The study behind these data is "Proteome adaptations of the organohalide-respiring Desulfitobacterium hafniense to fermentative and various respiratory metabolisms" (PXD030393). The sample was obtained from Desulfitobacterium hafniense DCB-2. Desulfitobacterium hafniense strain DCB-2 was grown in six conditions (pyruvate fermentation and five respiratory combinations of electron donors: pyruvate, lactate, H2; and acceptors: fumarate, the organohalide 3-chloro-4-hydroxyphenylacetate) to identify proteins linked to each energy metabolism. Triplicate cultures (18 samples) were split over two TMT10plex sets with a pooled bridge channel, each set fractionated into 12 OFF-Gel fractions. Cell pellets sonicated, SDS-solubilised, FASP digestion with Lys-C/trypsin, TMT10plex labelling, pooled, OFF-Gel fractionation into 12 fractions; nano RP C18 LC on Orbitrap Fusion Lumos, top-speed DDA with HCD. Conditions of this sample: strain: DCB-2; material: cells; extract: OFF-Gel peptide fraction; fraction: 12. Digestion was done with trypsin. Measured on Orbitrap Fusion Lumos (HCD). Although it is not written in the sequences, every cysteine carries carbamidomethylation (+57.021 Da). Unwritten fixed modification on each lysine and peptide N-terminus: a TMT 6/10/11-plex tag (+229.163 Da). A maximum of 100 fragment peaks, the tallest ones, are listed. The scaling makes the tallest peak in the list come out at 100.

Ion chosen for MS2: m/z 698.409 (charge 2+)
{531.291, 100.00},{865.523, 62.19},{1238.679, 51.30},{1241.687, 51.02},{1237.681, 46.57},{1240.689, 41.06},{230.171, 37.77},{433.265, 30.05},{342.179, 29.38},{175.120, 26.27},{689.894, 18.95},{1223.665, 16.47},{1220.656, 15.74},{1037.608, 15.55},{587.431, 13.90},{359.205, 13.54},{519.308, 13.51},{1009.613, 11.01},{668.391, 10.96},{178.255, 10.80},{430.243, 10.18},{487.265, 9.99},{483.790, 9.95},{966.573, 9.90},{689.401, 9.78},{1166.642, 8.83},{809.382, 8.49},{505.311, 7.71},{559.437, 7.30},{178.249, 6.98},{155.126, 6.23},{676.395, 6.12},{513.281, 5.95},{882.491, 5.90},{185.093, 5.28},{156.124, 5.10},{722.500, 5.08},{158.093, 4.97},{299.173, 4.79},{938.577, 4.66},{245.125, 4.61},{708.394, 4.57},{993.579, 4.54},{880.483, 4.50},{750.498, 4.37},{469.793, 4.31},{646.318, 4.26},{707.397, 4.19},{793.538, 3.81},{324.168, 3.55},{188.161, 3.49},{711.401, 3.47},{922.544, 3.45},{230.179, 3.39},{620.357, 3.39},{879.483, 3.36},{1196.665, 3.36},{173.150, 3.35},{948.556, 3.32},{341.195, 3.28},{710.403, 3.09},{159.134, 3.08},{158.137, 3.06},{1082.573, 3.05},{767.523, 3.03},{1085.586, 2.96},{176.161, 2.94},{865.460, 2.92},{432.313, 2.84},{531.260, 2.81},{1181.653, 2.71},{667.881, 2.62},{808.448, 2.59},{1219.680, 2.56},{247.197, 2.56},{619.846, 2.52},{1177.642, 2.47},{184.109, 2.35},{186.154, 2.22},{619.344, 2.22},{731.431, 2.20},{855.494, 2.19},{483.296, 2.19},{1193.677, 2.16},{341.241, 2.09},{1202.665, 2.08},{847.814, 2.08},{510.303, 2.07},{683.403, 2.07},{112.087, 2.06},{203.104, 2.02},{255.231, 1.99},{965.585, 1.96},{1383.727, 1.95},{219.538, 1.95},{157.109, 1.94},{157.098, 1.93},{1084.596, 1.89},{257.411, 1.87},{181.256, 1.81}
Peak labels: 175.120: y1 +R, 359.205: y3 +PS, 430.243: y4 +A, 531.291: y5 +T, 646.318: y6 +D, 809.382: y7 +Y, 587.431: b1 +K, 750.498: b2 +Y, 865.523: b3 +D, 966.573: b4 +T, 483.790: b4^2+, 1037.608: b5 +A, 519.308: b5^2+, 157.109: y1-18, 158.093: y1-17, 245.125: y2-17, 341.195: y3-18, 342.179: y3-17, 513.281: y5-18, 948.556: b4-18, 510.303: b5-18^2+, 559.437: a1, 722.500: a2, 938.577: a4, 1009.613: a5, 689.401: parent-18^2+, 689.894: parent-17^2+, 157.098: PS-28 internal, 185.093: PS internal, 112.087: imm R-17, 230.171: whole tag
Potential peptides:
* KYDTAPSR 0.99
Modifications: only the fixed ones
Formula: C56[13C]8H104N14[15N]2O18
Theoretical neutral mass: 1394.7924 Da
Explained intensity: 48%
Bond coverage: 6 of 7
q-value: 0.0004
Organism: Desulfitobacterium hafniense
Order not fixed by the main ion series: P6-S7